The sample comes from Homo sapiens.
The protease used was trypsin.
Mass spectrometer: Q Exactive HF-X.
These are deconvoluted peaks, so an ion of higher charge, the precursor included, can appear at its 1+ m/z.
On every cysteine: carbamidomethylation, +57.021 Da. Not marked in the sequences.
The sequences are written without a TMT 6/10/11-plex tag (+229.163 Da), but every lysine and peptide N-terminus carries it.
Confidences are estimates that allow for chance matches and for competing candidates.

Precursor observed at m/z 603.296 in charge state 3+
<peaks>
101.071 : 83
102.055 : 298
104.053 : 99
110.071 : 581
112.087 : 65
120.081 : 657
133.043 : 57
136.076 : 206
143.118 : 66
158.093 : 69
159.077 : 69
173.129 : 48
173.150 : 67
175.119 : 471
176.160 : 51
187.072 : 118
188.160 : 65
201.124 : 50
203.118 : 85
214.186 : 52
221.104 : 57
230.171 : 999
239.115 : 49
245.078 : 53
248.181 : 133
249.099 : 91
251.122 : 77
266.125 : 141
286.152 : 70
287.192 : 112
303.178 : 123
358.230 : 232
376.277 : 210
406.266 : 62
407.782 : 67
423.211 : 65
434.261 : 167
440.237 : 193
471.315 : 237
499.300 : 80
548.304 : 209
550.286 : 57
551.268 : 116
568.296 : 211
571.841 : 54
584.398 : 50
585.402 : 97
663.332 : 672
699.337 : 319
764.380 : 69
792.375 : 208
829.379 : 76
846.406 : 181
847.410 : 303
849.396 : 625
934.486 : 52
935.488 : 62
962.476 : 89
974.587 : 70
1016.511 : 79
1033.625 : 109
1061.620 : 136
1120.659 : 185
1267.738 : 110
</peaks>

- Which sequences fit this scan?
  GFNDEGIFMQHQR
Estimated confidence: 99%
Alternatives: none close

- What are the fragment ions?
  Q immonium 101.071, E immonium 102.055, M immonium 104.053, H immonium 110.071, R-NH3 immonium 112.087, F immonium 120.081, y1-NH3 158.093, int EG-CO 159.077, y1 175.119, int EG 187.072, intact tag 230.171, int DE 245.078, int QH 266.125, y2-NH3 286.152, b1 287.192, y2 303.178, a2 406.266, y3-NH3 423.211, b2 434.261, y3 440.237, b3 548.304, y4-H2O 550.286, y4-NH3 551.268, y4 568.296, b4 663.332, y5 699.337, a5 764.380, b5 792.375, y6-NH3 829.379, y6 846.406, b6 849.396, a7 934.486, a7+i 935.488, b7 962.476, y8 1016.511

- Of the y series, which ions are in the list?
  y1, y2, y3, y4, y5, y6 and y8.

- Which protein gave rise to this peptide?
  Zinc finger protein 629 (ZNF629, Q9UEG4), residues 577 to 589.